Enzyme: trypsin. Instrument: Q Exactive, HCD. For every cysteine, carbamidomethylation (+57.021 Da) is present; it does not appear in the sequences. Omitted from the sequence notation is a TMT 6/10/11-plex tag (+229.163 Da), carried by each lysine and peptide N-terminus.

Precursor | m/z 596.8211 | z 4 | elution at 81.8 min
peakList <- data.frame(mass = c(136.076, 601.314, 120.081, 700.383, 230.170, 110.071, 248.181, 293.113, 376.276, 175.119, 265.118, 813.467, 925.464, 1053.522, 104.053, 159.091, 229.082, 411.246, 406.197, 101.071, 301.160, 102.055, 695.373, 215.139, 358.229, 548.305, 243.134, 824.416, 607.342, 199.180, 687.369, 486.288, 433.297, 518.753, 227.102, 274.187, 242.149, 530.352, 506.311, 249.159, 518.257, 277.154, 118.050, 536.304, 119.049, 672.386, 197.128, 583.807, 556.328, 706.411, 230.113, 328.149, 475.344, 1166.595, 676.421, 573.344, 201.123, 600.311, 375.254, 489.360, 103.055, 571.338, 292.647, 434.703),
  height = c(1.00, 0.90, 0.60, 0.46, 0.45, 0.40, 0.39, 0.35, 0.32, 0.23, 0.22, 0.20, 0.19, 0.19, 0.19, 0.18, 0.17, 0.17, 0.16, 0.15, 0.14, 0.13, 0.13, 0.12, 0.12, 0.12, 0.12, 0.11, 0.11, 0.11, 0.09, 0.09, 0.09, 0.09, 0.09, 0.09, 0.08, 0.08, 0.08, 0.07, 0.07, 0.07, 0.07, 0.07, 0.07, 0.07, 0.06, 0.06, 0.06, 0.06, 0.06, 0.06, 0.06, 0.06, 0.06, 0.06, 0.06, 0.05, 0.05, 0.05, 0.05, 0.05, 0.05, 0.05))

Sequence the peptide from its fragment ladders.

The uncharged mass of the precursor at m/z 596.8211 (4+) is 2383.255 Da.

y ions read from the C-terminal end; the starting point is water plus a proton (19.018):
y1 175.119: +156.101 = R
y2 274.187: +99.068 = V
y3 411.246: +137.059 = H
y4 548.305: +137.059 = H
y5 695.373: +147.068 = F
y6 824.416: +129.043 = E
y7 925.464: +101.048 = T
y8 1053.522: +128.058 = Q
Last y ion to whole peptide (MH+): 1330.74 = a gap (residues unknown)

b-ion series, N-terminus onward, starting at 1.007 (a proton):
b1 358.229: +357.222 = Q with the terminal +229.16
b2 486.288: +128.059 = Q
b3 601.314: +115.026 = D
b4 700.383: +99.069 = V
b5 813.467: +113.084 = L/I

Joining the ladders at b 813.467 and y 1053.522: 518.28 = a gap (residues unknown)

What the steps support is QQDVL[518.28]QTEFHHVR; they leave the rest open. Each L may be isoleucine.

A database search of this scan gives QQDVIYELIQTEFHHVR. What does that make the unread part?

Gap 518.28 -> YELI (518.274)
The whole peptide comes to 2383.249 Da, against 2383.255 measured.

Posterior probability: 99%
Fragment ions: 175.119 -> y1, 274.187 -> y2, 411.246 -> y3, 548.305 -> y4, 695.373 -> y5, 824.416 -> y6, 925.464 -> y7, 1053.522 -> y8, 583.807 -> y9++, 358.229 -> b1, 486.288 -> b2, 601.314 -> b3, 700.383 -> b4, 813.467 -> b5, 518.257 -> y8-H2O++, 518.753 -> y8-NH3++, 672.386 -> a4, 215.139 -> int. EL-CO, 230.113 -> int. QT, 242.149 -> int. IQ, 243.134 -> int. EL, 249.159 -> int. IY-CO, 265.118 -> int. YE-CO, 277.154 -> int. IY, 293.113 -> int. YE, 406.197 -> int. IYE, 101.071 -> imm. Q, 102.055 -> imm. E, 110.071 -> imm. H, 120.081 -> imm. F, 136.076 -> imm. Y, 230.170 -> intact tag